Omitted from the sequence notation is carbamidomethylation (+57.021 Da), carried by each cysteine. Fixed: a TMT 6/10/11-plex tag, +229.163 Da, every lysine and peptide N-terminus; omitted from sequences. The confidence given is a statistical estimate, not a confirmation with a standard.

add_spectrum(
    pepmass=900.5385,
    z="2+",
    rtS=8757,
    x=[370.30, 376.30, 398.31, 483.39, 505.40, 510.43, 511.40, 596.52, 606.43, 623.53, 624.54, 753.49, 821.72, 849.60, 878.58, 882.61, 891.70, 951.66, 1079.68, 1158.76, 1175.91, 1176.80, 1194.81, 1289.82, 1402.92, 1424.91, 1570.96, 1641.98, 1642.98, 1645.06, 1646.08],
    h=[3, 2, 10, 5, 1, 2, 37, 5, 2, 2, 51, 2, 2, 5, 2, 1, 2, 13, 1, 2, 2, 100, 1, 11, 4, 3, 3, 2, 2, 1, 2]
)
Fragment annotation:
  376.30 y1 +K
  505.40 y2 +E
  753.49 y4 +FT
  951.66 y6 +PT
  1079.68 y7 +Q
  1176.80 y8 +P
  1289.82 y9 +I
  1402.92 y10 +L
  398.31 b2 +PA
  511.40 b3 +L
  624.54 b4 +I
  849.60 b6 +PQ
  1194.81 b9 +PTF
  1424.91 b11 +TE
  1158.76 y8-H2O
  370.30 a2
  483.39 a3
  596.52 a4
Possible sequences: {"PALIPQPTFTEK": 0.99}
Precursor error: +1.4 ppm; Bond coverage: 9 of 11; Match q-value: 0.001; Protein: Nuclear pore complex protein Nup107 (NUP107, P57740); Position in protein: 774-785; Protein's organism: Homo sapiens; Observed mass: 1799.062 Da; Order taken from the database: P1-A2, P7-T8

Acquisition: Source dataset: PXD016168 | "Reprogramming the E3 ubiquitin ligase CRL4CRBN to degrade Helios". Organism of origin: Homo sapiens. Proteolysis was carried out with trypsin. The instrument was Orbitrap Fusion Lumos, and the fragmentation method was CID. Expect fragment mass errors of up to 0.5 m/z.